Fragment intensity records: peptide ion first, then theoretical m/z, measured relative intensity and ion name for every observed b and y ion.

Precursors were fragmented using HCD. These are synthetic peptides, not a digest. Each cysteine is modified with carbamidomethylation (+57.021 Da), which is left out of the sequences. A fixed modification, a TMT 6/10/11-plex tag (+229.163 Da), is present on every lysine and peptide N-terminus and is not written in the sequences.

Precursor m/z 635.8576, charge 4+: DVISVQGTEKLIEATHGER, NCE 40
175.119 : 30 y1
249.625 : 10 y4(2+)
300.148 : 3 y5(2+)
304.162 : 2 y2
335.667 : 2 y6(2+)
345.197 : 41 b1
361.183 : 18 y3
400.188 : 2 y7(2+)
444.266 : 78 b2
498.242 : 14 y4
557.350 : 63 b3
599.290 : 11 y5
644.382 : 100 b4
670.327 : 22 y6
691.901 : 12 y10(2+)
743.450 : 18 b5
756.423 : 16 y11(2+)
758.443 : 19 b10(2+)
799.369 : 31 y7
806.946 : 9 y12(2+)
814.985 : 5 b11(2+)
835.457 : 36 y13(2+)
871.509 : 7 b6
899.486 : 12 y14(2+)
912.453 : 12 y8
928.530 : 2 b7
936.048 : 2 b13(2+)
992.537 : 2 y16(2+)
1025.537 : 5 y9
1158.620 : 2 b9

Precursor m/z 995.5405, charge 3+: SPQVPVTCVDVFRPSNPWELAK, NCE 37
317.202 : 99 b1
376.276 : 75 y1
447.313 : 30 y2
542.314 : 96 b3
560.397 : 32 y3
641.382 : 85 b4
689.440 : 15 y4
713.904 : 6 y10(2+)
787.438 : 5 y11(2+)
836.972 : 65 y12(2+)
857.961 : 6 b13(2+)
875.519 : 6 y5
894.486 : 9 y13(2+)
938.551 : 6 b7
944.020 : 5 y14(2+)
972.572 : 31 y6
1007.025 : 9 b16(2+)
1024.035 : 6 y15(2+)
1074.559 : 18 y16(2+)
1086.615 : 4 y7
1124.093 : 6 y17(2+)
1172.620 : 100 y18(2+)
1213.112 : 12 b19(2+)
1222.154 : 14 y19(2+)
1269.654 : 8 b20(2+)
1270.699 : 29 y9
1312.677 : 12 b10
1334.710 : 32 y21(2+)
1672.937 : 6 y12

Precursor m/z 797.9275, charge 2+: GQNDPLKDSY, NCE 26
606.361 : 10 b7(2+)
644.320 : 100 b4
663.875 : 80 b8(2+)
707.391 : 10 b9(2+)
951.535 : 90 y6